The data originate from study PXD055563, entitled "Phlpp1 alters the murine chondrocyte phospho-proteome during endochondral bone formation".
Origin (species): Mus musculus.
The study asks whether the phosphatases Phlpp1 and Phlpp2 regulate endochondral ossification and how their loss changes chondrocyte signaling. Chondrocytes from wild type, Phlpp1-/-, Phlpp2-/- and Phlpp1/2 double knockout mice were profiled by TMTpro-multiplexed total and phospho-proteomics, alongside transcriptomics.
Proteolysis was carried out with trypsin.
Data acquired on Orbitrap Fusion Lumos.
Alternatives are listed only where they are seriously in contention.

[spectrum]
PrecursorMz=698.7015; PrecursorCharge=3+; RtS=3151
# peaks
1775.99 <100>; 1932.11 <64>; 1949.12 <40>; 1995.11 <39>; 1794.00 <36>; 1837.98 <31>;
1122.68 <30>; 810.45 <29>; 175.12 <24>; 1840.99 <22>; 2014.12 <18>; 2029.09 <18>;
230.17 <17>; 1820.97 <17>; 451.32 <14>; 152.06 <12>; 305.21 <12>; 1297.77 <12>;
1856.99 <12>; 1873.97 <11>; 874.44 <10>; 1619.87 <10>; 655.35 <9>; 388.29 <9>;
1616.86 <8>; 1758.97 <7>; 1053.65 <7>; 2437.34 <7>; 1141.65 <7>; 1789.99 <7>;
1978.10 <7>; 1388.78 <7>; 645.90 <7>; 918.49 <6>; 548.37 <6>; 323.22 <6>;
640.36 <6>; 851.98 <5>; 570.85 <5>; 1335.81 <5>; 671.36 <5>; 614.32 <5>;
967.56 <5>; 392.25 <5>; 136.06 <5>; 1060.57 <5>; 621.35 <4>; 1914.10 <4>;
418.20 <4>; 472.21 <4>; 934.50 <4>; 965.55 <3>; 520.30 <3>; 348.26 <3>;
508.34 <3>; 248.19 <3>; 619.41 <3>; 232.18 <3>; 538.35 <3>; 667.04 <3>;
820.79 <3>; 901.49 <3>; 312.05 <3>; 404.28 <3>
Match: [+304.2071]-SQTK[+304.2071]S[+79.9663]PVM[+15.9949]LQDR
Match probability: 0.90
Modifications: a TMTpro tag on the N-terminus, a TMTpro tag on K4, phosphorylation on S5 and oxidation on M8; Calculated mass: 2093.0837 Da; Error: -0.5 ppm; Intensity explained: 17%; Backbone bonds with an ion: 7 of 11; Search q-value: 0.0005; From protein: Transforming, acidic coiled-coil containing protein 2 (Tacc2, E9Q8T1); Organism: Mus musculus; Order not shown by the fragments: P6-L9, Q10-D11
Peak labels: y1+ 175.12; cleaved tag 305.21; b1+ 392.25; y3+ 418.20; b2+ 520.30; y5-CH4SO+ 614.32; b3+ 621.35; y7-CH4SO+ 810.45; y7+ 874.44; b4+ 1053.65; b5-H3PO4+ 1122.68